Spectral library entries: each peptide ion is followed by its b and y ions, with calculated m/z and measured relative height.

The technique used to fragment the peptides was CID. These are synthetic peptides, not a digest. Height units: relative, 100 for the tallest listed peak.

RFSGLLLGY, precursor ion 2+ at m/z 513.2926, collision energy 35
182.081	24	y1
239.103	59	y2
281.161	1	b5 2+
304.177	1	b2
337.703	1	b6 2+
352.187	27	y3
391.209	1	b3
394.245	14	b7 2+
422.756	42	b8 2+
448.230	1	b4
465.271	12	y4
561.314	16	b5
578.355	1	y5
635.376	1	y6
674.398	44	b6
722.408	1	y7
787.482	100	b7
844.504	51	b8
869.477	1	y8

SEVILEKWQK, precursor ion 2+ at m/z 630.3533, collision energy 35
217.082	39	b2
275.171	3	y2
316.150	64	b3
359.698	1	y5 2+
416.240	9	y6 2+
429.234	31	b4
461.251	42	y3
472.782	20	y7 2+
493.271	1	b8 2+
522.316	92	y8 2+
542.318	13	b5
557.301	3	b9 2+
586.837	3	y9 2+
589.346	46	y4
671.361	18	b6
718.388	61	y5
799.456	8	b7
831.472	100	y6
944.556	51	y7
985.535	17	b8
1043.625	20	y8
1113.594	25	b9

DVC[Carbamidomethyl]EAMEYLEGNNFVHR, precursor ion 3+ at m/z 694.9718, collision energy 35
206.127	1	y3 2+
215.103	3	b2
279.661	1	y4 2+
312.178	1	y2
375.133	5	b3
393.704	1	y6 2+
411.246	1	y3
422.215	1	y7 2+
486.736	2	y8 2+
504.176	3	b4
543.278	1	y9 2+
558.315	2	y4
575.213	4	b5
672.358	4	y5
689.331	1	y11 2+
706.253	2	b6
754.851	28	y12 2+
786.401	2	y6
790.370	39	y13 2+
835.296	2	b7
843.422	2	y7
854.891	60	y14 2+
934.906	100	y15 2+
954.898	1	b16 2+
972.465	1	y8
984.441	1	y16 2+
998.359	1	b8
1085.549	1	y9
1111.443	1	b9
1240.486	1	b10
1248.612	1	y10
1297.508	1	b11
1377.655	1	y11
1411.550	1	b12
1508.695	1	y12
1525.593	1	b13

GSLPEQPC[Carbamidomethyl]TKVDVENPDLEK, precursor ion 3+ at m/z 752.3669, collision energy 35
258.145	4	b3
276.155	2	y2
301.163	1	y5 2+
355.198	16	b4
358.185	1	y6 2+
389.239	5	y3
422.706	1	y7 2+
472.240	3	y8 2+
484.240	3	b5
504.266	1	y4
549.766	2	b10 2+
579.288	2	y10 2+
599.300	15	b11 2+
601.319	22	y5
612.299	18	b6
643.335	13	y11 2+
656.814	20	b12 2+
693.859	4	y12 2+
706.348	27	b13 2+
709.352	8	b7
715.362	43	y6
770.869	11	b14 2+
773.875	2	y13 2+
822.401	100	y14 2+
827.891	22	b15 2+
844.405	33	y7
869.382	2	b8
876.417	1	b16 2+
886.430	17	y15 2+
933.931	3	b17 2+
943.473	16	y8
950.951	20	y16 2+
970.430	4	b9
1058.500	34	y9
1098.525	1	b10
1099.536	1	y19 2+
1157.568	4	y10
1197.593	2	b11
1285.663	1	y11
1312.620	2	b12
1411.689	1	b13
1751.827	1	b16

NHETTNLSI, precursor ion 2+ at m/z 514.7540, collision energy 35
219.134	33	y2
241.603	1	b4 2+
252.109	1	b2
292.127	1	b5 2+
332.218	5	y3
349.149	1	b6 2+
381.152	6	b3
405.691	17	b7 2+
446.261	2	y4
449.207	100	b8 2+
457.733	48	y8 2+
482.199	13	b4
547.309	2	y5
583.247	3	b5
648.356	1	y6
697.290	8	b6
777.399	2	y7
810.374	63	b7
897.406	20	b8
914.458	2	y8

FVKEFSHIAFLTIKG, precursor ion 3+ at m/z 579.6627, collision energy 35
188.123	1	b3 2+
204.134	9	y2
209.637	1	y4 2+
247.144	15	b2
266.179	1	y5 2+
317.218	5	y3
326.179	2	b5 2+
375.231	5	y7 2+
375.239	5	b3
418.266	9	y4
431.773	6	y8 2+
438.224	47	b7 2+
494.766	44	b8 2+
500.303	15	y9 2+
504.282	35	b4
530.285	53	b9 2+
531.350	15	y5
603.819	14	b10 2+
617.353	11	y11 2+
651.350	5	b5
660.361	31	b11 2+
678.419	30	y6
681.874	31	y12 2+
710.885	21	b12 2+
738.382	8	b6
745.922	100	y13 2+
749.456	74	y7
767.427	20	b13 2+
795.456	14	y14 2+
831.474	2	b14 2+
862.540	20	y8
875.441	19	b7
988.525	2	b8
999.599	2	y9
1059.562	2	b9
1086.631	1	y10
1206.631	1	b10
1319.715	1	b11
1362.742	1	y12
1420.762	1	b12

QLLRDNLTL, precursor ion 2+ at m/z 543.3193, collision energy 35
233.150	36	y2
242.150	9	b2
256.171	1	b4 2+
346.234	2	y3
355.234	4	b3
366.206	1	y6 2+
370.706	1	b6 2+
422.748	1	y7 2+
427.248	10	b7 2+
460.277	47	y4
477.772	100	b8 2+
479.290	2	y8 2+
511.335	6	b4
575.304	2	y5
626.362	5	b5
731.405	8	y6
740.405	4	b6
844.489	16	y7
853.489	42	b7
954.537	6	b8
957.573	1	y8

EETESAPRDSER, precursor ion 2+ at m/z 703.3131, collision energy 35
259.092	4	b2
304.162	3	y2
380.191	9	y6 2+
391.194	89	y3
415.709	11	y7 2+
459.225	60	y8 2+
489.183	1	b4
506.221	17	y4
508.220	1	b9 2+
523.747	4	y9 2+
574.271	84	y10 2+
616.257	4	b11 2+
638.792	80	y11 2+
744.305	3	b7
759.374	15	y6
830.411	4	y7
900.406	42	b8
917.444	5	y8
1015.433	100	b9
1102.465	1	b10
1147.534	1	y10
1231.507	31	b11

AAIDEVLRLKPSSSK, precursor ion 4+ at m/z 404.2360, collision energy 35
143.081	2	b2
147.113	1	y1
234.145	1	y2
253.134	1	y5 2+
256.166	1	b3
301.519	1	y8 3+
317.182	1	y6 2+
321.177	1	y3
339.213	1	y9 3+
370.561	1	b10 3+
371.193	1	b4
372.236	1	y10 3+
373.724	1	y7 2+
408.209	1	y4
415.250	2	y11 3+
431.922	1	b12 3+
434.748	1	b8 2+
451.775	1	y8 2+
453.593	17	y12 3+
491.287	100	y13 3+
491.290	100	b9 2+
500.235	1	b5
505.262	1	y5
508.317	1	y9 2+
514.966	12	y14 3+
557.851	1	y10 2+
599.304	1	b6
622.372	1	y11 2+
633.357	1	y6
679.886	1	y12 2+
712.388	1	b7
736.428	1	y13 2+
746.441	1	y7
868.489	1	b8
981.573	1	b9

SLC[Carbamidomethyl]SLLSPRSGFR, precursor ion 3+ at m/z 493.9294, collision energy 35
175.119	1	y1
190.108	1	y3 2+
201.123	7	b2
233.624	1	y4 2+
311.675	1	y5 2+
322.187	1	y2
360.201	3	y6 2+
361.154	3	b3
379.209	1	y3
403.717	13	y7 2+
448.186	1	b4
460.259	10	y8 2+
466.241	4	y4
516.801	3	y9 2+
551.290	1	b10 2+
560.317	28	y10 2+
561.270	5	b5
622.342	1	y5
640.332	100	y11 2+
653.335	1	b12 2+
674.354	3	b6
696.874	1	y12 2+
719.395	1	y6
761.386	1	b7
806.427	1	y7
858.439	1	b8
919.511	1	y8

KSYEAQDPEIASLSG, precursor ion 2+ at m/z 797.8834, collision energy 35
276.155	2	y3
363.187	4	y4
379.198	2	b3
434.225	5	y5
460.211	1	b8 2+
508.240	5	b4
547.309	5	y6
579.277	9	b5
581.275	4	b10 2+
616.793	6	b11 2+
660.309	21	b12 2+
676.351	3	y7
716.851	39	b13 2+
760.367	100	b14 2+
773.404	30	y8
822.363	39	b7
888.431	12	y9
919.416	1	b8
1016.490	3	y10
1048.458	7	b9
1087.527	5	y11
1161.542	27	b10
1216.569	3	y12
1232.579	25	b11
1319.611	11	b12
1379.633	1	y13
1432.695	1	b13
1466.665	1	y14

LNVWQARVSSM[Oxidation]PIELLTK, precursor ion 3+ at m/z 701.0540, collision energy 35
228.134	20	b2
248.160	2	y2
302.189	1	y5 2+
327.203	18	b3
358.731	1	y6 2+
361.245	2	y3
407.258	12	y7 2+
434.743	5	b7 2+
474.329	4	y4
480.775	9	y8 2+
484.277	3	b8 2+
513.282	17	b4
524.291	4	y9 2+
527.793	6	b9 2+
567.807	5	y10 2+
571.309	5	b10 2+
603.371	5	y5
617.342	6	y11 2+
641.341	13	b5
644.827	26	b11 2+
695.392	5	y12 2+
712.378	4	b6
716.455	4	y6
730.911	75	y13 2+
749.895	4	b13 2+
794.940	100	y14 2+
813.508	73	y7
814.417	25	b14 2+
868.479	5	b7
870.959	6	b15 2+
927.501	4	b16 2+
960.543	9	y8
967.547	7	b8
978.025	4	b17 2+
1047.575	13	y9
1054.579	6	b9
1134.608	6	y10
1141.611	3	b10
1233.676	3	y11
1288.647	5	b11
1389.777	1	y12

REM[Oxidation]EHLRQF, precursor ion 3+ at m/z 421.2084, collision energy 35
143.579	1	b2 2+
166.086	4	y1
217.097	1	b3 2+
225.627	1	y3 2+
281.618	1	b4 2+
286.151	7	b2
294.145	2	y2
350.698	100	y5 2+
406.690	27	b6 2+
415.219	1	y6 2+
433.186	5	b3
450.246	28	y3
484.740	17	b7 2+
488.737	4	y7 2+
548.769	17	b8 2+
553.258	2	y8 2+
562.229	13	b4
563.330	58	y4
699.288	5	b5
700.389	7	y5
812.372	1	b6
829.432	1	y6
968.473	1	b7
976.467	1	y7
1105.510	1	y8